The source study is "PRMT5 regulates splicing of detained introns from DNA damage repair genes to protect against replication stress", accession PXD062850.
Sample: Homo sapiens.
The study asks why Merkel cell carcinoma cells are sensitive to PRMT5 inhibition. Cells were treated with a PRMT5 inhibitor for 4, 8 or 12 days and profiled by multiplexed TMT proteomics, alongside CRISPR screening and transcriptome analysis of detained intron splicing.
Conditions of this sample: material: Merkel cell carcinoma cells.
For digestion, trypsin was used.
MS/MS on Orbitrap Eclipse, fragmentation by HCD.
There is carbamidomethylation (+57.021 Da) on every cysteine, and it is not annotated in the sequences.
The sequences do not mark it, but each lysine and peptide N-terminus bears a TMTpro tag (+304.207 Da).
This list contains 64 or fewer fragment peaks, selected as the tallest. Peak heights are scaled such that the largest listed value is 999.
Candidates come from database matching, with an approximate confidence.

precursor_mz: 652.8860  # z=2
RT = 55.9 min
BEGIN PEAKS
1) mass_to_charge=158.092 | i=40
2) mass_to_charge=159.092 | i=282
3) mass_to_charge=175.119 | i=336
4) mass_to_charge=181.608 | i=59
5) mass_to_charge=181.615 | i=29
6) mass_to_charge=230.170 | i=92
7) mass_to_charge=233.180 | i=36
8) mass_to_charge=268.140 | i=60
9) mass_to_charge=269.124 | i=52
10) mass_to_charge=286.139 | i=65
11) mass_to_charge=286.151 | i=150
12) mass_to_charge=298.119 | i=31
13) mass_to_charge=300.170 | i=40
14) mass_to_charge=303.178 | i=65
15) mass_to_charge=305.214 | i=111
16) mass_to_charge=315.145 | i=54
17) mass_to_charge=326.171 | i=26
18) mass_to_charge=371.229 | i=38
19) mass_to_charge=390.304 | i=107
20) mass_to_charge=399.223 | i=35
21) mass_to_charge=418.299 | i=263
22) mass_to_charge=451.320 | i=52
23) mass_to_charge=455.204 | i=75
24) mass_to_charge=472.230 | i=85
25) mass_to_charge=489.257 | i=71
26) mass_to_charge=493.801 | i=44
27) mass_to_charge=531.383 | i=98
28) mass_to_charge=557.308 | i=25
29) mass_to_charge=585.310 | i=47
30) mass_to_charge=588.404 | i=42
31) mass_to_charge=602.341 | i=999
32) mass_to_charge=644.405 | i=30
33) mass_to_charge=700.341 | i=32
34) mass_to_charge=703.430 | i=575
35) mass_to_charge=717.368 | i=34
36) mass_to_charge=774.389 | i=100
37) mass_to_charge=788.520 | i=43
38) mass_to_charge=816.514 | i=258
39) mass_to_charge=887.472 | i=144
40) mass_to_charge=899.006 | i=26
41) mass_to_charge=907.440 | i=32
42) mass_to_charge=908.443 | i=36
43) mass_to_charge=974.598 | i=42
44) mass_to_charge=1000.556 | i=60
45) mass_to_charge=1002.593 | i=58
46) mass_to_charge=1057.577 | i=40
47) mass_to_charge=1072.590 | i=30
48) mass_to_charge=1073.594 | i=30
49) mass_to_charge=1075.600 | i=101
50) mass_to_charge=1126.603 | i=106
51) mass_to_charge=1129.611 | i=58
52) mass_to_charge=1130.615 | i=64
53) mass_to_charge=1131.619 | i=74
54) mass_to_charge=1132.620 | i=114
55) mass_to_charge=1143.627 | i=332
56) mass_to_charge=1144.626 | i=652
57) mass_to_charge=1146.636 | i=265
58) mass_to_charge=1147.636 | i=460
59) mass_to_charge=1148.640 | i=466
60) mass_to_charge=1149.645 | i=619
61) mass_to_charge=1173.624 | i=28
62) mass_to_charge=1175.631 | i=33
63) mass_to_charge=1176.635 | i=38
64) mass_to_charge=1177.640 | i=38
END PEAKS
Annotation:
y1	175.12
y2	303.18
y3	489.26
y4	602.34
y5	717.37
y6	774.39
y7	887.47
b1	418.30
b2	531.38
b3	588.40
b4	703.43
b5	816.51
b6	1002.59
y1-NH3	158.09
y2-NH3	286.15
y3-NH3	472.23
y4-NH3	585.31
y5-NH3	700.34
a1	390.30
a5	788.52
a6	974.60
internal LGD	286.14
internal LW	300.17
internal WQ	315.15
internal LGDL	399.22
immonium W	159.09
whole tag	305.21
Suggested sequence: LLGDLWQR
Confidence: high
Chemical formula: C54[13C]7H98N14[15N]2O15; Error: +0.1 ppm; Intensity explained: 49%; Cleavages seen: 7 of 7; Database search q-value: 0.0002; Protein match: Activating signal cointegrator 1 complex subunit 2 (ASCC2, Q9H1I8); Position in protein: 304-311; Residues the ladder does not order: none